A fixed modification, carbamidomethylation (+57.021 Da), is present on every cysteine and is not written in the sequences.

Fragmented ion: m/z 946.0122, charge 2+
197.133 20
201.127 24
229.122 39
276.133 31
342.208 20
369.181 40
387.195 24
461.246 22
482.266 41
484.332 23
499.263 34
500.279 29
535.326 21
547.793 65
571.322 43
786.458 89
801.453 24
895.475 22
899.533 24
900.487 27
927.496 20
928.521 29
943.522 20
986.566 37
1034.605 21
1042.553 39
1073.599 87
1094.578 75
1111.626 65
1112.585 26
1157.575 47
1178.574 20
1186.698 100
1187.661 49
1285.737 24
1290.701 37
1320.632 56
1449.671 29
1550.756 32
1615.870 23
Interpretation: FQENSVLSSLPLNSLSR
Estimated confidence: fairly confident, 90%
Other contenders: nothing close
Modified residues: none
Precursor error: +13.3 ppm
Explained intensity: 28%
Backbone bonds with an ion: 7 of 16
Protein: Renin receptor (ATP6AP2, O75787)
Location: 159-175
Observed mass: 1890.010 Da
Fragment ions:
mz,ion
276.133,b2
786.458,y7
899.533,y8
986.566,y9
1073.599,y10
1186.698,y11
1285.737,y12
1615.870,y15

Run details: The biological material was derived from Homo sapiens. Experimental condition: strain: HK-2; material: cells. The digestion used trypsin. These are HCD spectra acquired on Q Exactive.